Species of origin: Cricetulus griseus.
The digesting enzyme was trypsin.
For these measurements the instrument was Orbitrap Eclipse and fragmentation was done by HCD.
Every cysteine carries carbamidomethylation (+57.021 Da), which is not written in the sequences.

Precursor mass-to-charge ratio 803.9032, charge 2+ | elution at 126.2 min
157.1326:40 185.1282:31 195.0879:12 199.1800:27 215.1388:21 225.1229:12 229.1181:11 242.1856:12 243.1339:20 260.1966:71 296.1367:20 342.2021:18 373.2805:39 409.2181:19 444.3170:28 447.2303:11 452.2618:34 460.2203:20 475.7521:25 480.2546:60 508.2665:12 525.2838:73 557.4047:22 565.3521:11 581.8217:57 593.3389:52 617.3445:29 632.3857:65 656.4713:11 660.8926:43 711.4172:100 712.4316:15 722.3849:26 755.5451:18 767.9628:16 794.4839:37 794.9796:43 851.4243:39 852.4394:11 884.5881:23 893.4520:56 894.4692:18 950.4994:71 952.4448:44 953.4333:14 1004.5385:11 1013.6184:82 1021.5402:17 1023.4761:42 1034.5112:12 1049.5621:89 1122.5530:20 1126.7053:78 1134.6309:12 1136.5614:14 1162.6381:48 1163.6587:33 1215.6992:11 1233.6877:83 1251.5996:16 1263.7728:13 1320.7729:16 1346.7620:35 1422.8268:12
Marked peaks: 508.2665 y3, 952.4448 y7, 1023.4761 y8, 1136.5614 y9, 1251.5996 y10, 243.1339 b2, 225.1229 b2-H2O, 215.1388 a2
Leading candidate: ELLDLAMQNAWFR
Posterior probability: 90%
PTMs: none
Share of listed intensity explained: 9%
Bond coverage: 6 of 12
Observed mass: 1605.792 Da
Probably mixed in: ALTGHLEEVVLALLK, 2+, precursor 803.48. Ions: 185.1282 b2, 260.1966 y2, 373.2805 y3, 444.3170 y4, 480.2546 b5, 557.4047 y5, 593.3389 b6, 656.4713 y6, 722.3849 b7, 851.4243 b8, 950.4994 b9, 1013.6184 y9, 1049.5621 b10, 1126.7053 y10, 1162.6381 b11, 1233.6877 b12, 1263.7728 y11, 1346.7620 b13